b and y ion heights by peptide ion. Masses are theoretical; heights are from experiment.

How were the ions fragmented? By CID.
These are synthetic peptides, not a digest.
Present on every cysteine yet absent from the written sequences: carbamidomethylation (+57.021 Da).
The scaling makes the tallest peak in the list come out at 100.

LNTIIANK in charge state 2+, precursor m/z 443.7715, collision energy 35
* [147.113,9] [y1]
* [228.134,57] [b2]
* [261.156,17] [y2]
* [279.684,1] [y5²⁺]
* [329.182,26] [b3]
* [330.208,8] [y6²⁺]
* [332.193,25] [y3]
* [387.229,4] [y7²⁺]
* [555.350,11] [b5]
* [558.361,37] [y5]
* [626.387,7] [b6]
* [659.409,100] [y6]
* [740.430,10] [b7]
* [773.452,10] [y7]

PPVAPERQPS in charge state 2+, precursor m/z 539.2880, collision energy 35
* [195.113,4] [b2]
* [203.103,14] [y2]
* [294.181,14] [b3]
* [331.161,1] [y3]
* [357.182,20] [y6²⁺]
* [365.218,36] [b4]
* [374.211,5] [b7²⁺]
* [392.701,10] [y7²⁺]
* [438.240,22] [b8²⁺]
* [442.235,2] [y8²⁺]
* [462.271,2] [b5]
* [486.767,30] [b9²⁺]
* [487.262,24] [y4]
* [490.762,80] [y9²⁺]
* [591.314,4] [b6]
* [616.305,4] [y5]
* [713.358,100] [y6]
* [747.415,6] [b7]
* [784.395,59] [y7]
* [875.473,10] [b8]
* [883.463,23] [y8]
* [980.516,21] [y9]

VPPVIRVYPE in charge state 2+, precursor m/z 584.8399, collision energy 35
* [197.128,11] [b2]
* [245.113,21] [y2]
* [294.181,2] [b3]
* [332.177,2] [y5²⁺]
* [381.255,2] [b7²⁺]
* [393.250,3] [b4]
* [408.177,5] [y3]
* [438.253,3] [y7²⁺]
* [462.787,7] [b8²⁺]
* [486.779,28] [y8²⁺]
* [506.334,4] [b5]
* [507.245,3] [y4]
* [511.313,9] [b9²⁺]
* [535.306,100] [y9²⁺]
* [662.435,3] [b6]
* [663.346,5] [y5]
* [761.503,6] [b7]
* [776.430,7] [y6]
* [875.499,3] [y7]
* [924.567,32] [b8]
* [972.551,87] [y8]

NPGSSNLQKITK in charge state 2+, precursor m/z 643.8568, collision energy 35
* [212.103,3] [b2]
* [248.160,9] [y2]
* [269.124,2] [b3]
* [356.156,2] [b4]
* [361.245,7] [y3]
* [443.188,1] [b5]
* [463.738,1] [b9²⁺]
* [489.340,6] [y4]
* [509.798,3] [y9²⁺]
* [520.280,2] [b10²⁺]
* [538.309,39] [y10²⁺]
* [557.231,2] [b6]
* [570.804,3] [b11²⁺]
* [586.835,100] [y11²⁺]
* [617.398,13] [y5]
* [670.315,3] [b7]
* [730.482,5] [y6]
* [798.374,5] [b8]
* [844.525,6] [y7]
* [926.469,6] [b9]
* [931.557,11] [y8]
* [1018.589,13] [y9]
* [1039.553,15] [b10]
* [1075.611,9] [y10]
* [1140.601,8] [b11]

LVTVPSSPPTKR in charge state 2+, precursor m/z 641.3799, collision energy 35
* [213.160,5] [b2]
* [314.207,10] [b3]
* [413.276,4] [b4]
* [435.246,24] [y8²⁺]
* [484.780,8] [y9²⁺]
* [501.314,1] [y4]
* [535.304,15] [y10²⁺]
* [554.324,2] [b11²⁺]
* [584.838,4] [y11²⁺]
* [597.361,3] [b6]
* [598.367,10] [y5]
* [685.399,2] [y6]
* [772.431,3] [y7]
* [869.484,100] [y8]
* [968.552,3] [y9]
* [1069.600,5] [y10]

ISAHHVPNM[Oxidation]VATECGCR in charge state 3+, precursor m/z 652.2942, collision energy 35
* [335.150,2] [y2]
* [392.171,11] [y3]
* [409.219,2] [b4]
* [427.168,4] [y7²⁺]
* [428.725,6] [b8²⁺]
* [476.702,1] [y8²⁺]
* [502.243,62] [b9²⁺]
* [546.278,7] [b5]
* [550.220,3] [y9²⁺]
* [552.202,100] [y4]
* [587.295,82] [b11²⁺]
* [607.242,6] [y10²⁺]
* [637.819,13] [b12²⁺]
* [645.347,37] [b6]
* [681.244,19] [y5]
* [702.340,14] [b13²⁺]
* [705.302,9] [y12²⁺]
* [742.399,2] [b7]
* [773.832,6] [y13²⁺]
* [782.292,70] [y6]
* [810.867,2] [b15²⁺]
* [842.361,6] [y14²⁺]
* [853.329,67] [y7]
* [856.442,7] [b8]
* [877.880,9] [y15²⁺]
* [890.882,2] [b16²⁺]
* [921.396,5] [y16²⁺]
* [952.398,17] [y8]
* [1003.478,3] [b9]
* [1099.433,3] [y9]
* [1102.546,3] [b10]
* [1173.583,2] [b11]

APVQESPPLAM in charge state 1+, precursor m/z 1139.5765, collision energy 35
* [396.224,2] [b4]
* [431.232,4] [y4]
* [525.267,7] [b5]
* [528.285,100] [y5]
* [612.299,8] [b6]
* [615.317,14] [y6]
* [709.352,4] [b7]
* [744.360,2] [y7]
* [806.404,3] [b8]
* [872.418,3] [y8]
* [919.488,26] [b9]
* [990.525,71] [b10]

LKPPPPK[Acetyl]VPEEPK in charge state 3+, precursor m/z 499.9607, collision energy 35
* [242.186,18] [b2]
* [244.166,2] [y2]
* [267.176,1] [b5²⁺]
* [300.155,10] [y5²⁺]
* [349.690,3] [y6²⁺]
* [400.755,11] [b7²⁺]
* [436.292,4] [b4]
* [450.289,30] [b8²⁺]
* [531.795,5] [y9²⁺]
* [580.322,1] [y10²⁺]
* [599.304,35] [y5]
* [628.848,100] [y11²⁺]
* [692.895,3] [y12²⁺]
* [698.372,8] [y6]
* [800.503,2] [b7]
* [899.571,3] [b8]